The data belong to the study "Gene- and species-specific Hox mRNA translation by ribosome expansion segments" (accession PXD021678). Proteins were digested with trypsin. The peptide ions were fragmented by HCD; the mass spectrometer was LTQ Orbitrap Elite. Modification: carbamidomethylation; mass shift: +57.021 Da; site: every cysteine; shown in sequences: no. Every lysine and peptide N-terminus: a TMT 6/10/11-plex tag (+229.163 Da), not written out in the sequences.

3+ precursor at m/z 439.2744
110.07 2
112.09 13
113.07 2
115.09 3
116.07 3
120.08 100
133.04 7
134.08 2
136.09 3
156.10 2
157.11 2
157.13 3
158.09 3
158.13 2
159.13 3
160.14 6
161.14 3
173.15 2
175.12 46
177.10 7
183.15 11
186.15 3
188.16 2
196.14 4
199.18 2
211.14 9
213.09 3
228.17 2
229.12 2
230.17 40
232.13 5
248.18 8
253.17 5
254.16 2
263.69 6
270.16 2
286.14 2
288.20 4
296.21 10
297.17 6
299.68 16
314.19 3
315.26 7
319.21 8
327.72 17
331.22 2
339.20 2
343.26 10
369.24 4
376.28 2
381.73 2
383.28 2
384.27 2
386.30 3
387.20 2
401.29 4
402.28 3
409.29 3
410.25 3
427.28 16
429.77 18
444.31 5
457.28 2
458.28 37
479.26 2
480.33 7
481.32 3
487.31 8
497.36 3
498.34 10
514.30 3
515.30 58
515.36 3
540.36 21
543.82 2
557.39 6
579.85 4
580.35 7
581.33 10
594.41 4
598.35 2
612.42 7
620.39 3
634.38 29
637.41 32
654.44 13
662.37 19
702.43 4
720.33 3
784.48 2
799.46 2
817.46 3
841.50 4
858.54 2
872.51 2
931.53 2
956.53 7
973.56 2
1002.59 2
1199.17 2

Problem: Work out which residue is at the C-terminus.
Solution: R, that is, arginine.

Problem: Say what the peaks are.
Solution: 112.09 is R-NH3 immonium; 120.08 is F immonium; 157.11 is y1-H2O+; 158.09 is y1-NH3+; 175.12 is y1+; 183.15 is int(PL-CO); 211.14 is int(PL); 230.17 is whole tag; 314.19 is y2-NH3+; 315.26 is a1+; 319.21 is y5-NH3++; 327.72 is y5++; 331.22 is y2+; 343.26 is b1+; 383.28 is int(LLR); 427.28 is y3-NH3+; 429.77 is y7++; 444.31 is y3+; 458.28 is b2+; 480.33 is int(PLLR); 487.31 is a3+; 515.30 is b3+; 540.36 is y4-NH3+; 557.39 is y4+; 634.38 is a4+; 637.41 is y5-NH3+; 654.44 is y5+; 662.37 is b4+; 784.48 is y6-NH3+; 841.50 is y7-NH3+; 858.54 is y7+; 872.51 is b6+; 956.53 is y8-NH3+; 973.56 is y8+

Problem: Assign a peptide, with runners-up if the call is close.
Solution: LDGFPLLRR
Probability correct: 0.99
Lower-ranked matches: -